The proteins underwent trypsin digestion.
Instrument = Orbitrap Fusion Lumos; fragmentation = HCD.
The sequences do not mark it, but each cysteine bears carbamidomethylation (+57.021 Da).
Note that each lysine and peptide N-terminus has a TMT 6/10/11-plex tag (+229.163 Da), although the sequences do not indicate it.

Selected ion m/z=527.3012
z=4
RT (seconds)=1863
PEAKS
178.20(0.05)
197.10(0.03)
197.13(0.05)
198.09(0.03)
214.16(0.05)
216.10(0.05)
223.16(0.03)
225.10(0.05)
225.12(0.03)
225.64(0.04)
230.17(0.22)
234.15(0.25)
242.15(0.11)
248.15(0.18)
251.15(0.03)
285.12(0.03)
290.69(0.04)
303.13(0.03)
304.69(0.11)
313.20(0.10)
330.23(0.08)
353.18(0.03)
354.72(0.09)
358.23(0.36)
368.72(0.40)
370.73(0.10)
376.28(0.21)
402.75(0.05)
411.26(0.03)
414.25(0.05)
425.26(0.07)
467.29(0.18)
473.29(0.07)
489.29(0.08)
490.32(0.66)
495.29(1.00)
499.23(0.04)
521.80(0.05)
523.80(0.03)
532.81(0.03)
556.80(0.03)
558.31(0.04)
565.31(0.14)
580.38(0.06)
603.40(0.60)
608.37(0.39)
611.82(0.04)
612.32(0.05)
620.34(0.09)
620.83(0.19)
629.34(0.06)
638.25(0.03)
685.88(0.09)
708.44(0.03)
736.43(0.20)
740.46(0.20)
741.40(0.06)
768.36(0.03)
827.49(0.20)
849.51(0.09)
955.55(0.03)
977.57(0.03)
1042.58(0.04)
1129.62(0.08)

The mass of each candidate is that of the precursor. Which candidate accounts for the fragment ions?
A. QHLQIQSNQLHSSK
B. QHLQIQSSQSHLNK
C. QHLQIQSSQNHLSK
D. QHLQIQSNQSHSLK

B, namely QHLQIQSSQSHLNK. Number of matched b and y ions: 19 for A, 26 for B, 22 for C and 19 for D.

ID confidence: very high, 99%
Assignments: 197.10 int(SH-CO), 198.09 int(QS-H2O), 214.16 int(LQ-CO), 216.10 int(QS), 223.16 int(HL-CO), 225.10 int(SH), 230.17 whole tag, 242.15 int(LQ), 248.15 b2++, 251.15 int(HL), 285.12 int(QSS-H2O), 303.13 int(QSS), 304.69 b3++, 330.23 a1, 358.23 b1, 368.72 b4++, 370.73 y4++, 376.28 y1, 414.25 y5++, 425.26 b5++, 467.29 a2, 473.29 y2-NH3, 489.29 b6++, 490.32 y2, 495.29 b2, 521.80 y7++, 523.80 b7-H2O++, 532.81 b7++, 556.80 y8-NH3++, 565.31 y8++, 580.38 a3, 603.40 y3, 608.37 b3, 620.34 y9-H2O++, 620.83 y9-NH3++, 629.34 y9++, 685.88 y10++, 708.44 a4, 736.43 b4, 740.46 y4, 741.40 y11-NH3++, 827.49 y5, 849.51 b5, 955.55 y6, 977.57 b6, 1042.58 y7, 1129.62 y8